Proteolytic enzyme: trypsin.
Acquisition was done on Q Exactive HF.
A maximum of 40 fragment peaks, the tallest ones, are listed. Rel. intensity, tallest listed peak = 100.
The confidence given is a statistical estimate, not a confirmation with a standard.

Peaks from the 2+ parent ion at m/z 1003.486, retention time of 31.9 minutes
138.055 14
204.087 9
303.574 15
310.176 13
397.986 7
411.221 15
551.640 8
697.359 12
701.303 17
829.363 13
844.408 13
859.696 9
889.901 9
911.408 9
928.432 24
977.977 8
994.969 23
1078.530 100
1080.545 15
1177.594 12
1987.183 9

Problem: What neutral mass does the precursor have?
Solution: 2004.957 Da, calculated as (m/z − 1.00728) × 2.

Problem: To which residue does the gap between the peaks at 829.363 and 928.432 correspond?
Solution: The residue mass of valine (V) is 99.068, which matches the gap of 99.069.

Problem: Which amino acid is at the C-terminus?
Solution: K, that is, lysine.

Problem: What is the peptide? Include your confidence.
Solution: VKDENDQVPHFSQATYK
ID confidence: firm, 99%

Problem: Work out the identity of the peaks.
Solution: y2 (310.176), y3 (411.221), y6 (697.359), y7 (844.408), y9 (1078.530), y10 (1177.594), y15 2+ (889.901), b6 (701.303), b7 (829.363), b8 (928.432), b8-NH3 (911.408), prec-NH3 2+ (994.969)

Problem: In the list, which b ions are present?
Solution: b6, b7 and b8.